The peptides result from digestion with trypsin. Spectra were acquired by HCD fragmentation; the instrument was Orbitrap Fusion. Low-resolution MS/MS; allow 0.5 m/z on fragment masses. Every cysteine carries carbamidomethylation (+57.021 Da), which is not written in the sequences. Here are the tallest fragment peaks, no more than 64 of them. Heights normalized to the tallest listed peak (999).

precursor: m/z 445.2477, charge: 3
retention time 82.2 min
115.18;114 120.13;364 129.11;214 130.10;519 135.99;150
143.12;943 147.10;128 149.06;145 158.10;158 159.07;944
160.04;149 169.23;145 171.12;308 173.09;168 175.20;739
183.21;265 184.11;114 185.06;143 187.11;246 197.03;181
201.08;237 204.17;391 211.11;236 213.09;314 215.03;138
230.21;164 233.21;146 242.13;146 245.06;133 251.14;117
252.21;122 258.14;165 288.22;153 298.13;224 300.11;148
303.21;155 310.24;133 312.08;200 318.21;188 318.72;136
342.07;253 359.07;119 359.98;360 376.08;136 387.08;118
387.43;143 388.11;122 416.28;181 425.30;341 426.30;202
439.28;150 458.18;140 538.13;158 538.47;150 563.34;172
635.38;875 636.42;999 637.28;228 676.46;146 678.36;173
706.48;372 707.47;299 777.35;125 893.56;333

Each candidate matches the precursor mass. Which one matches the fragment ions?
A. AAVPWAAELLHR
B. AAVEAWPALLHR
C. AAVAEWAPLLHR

Final answer: C, AAVAEWAPLLHR. Tally of matched b and y ions: 7 for A, 8 for B and 10 for C.

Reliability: firm, 99%
Peak labels: [(175.20, "y1"), (312.08, "y2"), (425.30, "y3"), (538.47, "y4"), (635.38, "y5"), (318.21, "y5(2+)"), (706.48, "y6"), (143.12, "b2"), (242.13, "b3"), (158.10, "y1-NH3"), (115.18, "a2"), (439.28, "precursor-H2O(3+)"), (159.07, "imm W")]